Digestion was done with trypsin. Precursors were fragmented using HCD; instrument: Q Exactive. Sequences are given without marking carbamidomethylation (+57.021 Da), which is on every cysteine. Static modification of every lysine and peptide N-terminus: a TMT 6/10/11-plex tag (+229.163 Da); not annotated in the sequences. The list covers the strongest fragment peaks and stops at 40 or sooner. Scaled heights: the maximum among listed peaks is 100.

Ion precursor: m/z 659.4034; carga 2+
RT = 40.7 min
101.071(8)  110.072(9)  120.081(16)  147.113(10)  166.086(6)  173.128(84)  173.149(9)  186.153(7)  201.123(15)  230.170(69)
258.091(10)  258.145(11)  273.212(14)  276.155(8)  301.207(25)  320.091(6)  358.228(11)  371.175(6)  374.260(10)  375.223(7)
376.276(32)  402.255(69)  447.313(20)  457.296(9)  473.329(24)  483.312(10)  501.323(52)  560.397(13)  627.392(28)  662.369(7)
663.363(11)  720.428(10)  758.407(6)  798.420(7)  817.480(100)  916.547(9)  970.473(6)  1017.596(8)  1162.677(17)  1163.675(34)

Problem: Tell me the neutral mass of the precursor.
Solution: 1316.792 Da, which is the difference m/z − 1.00728 multiplied by 2.

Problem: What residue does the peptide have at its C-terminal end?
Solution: Lysine (K)

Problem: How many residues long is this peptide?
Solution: Residues: 8.

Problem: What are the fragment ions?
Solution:
376.276 → y1
447.313 → y2
560.397 → y3
720.428 → y4
817.480 → y5
916.547 → y6
1017.596 → y7
301.207 → b1
402.255 → b2
501.323 → b3
758.407 → b5
483.312 → b3-18
273.212 → a1
374.260 → a2
473.329 → a3
173.128 → int TV-28
201.123 → int TV
258.091 → int PC
371.175 → int PCL
230.170 → cleaved tag

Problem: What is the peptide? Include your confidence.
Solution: ATVPCLAK (confidence 99%)

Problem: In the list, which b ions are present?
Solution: b1, b2, b3 and b5.

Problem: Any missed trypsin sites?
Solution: No missed sites.

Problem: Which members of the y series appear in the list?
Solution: y1, y2, y3, y4, y5, y6 and y7.

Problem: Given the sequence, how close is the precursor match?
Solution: That is an error of +2.3 ppm, since the calculated m/z is 659.4019.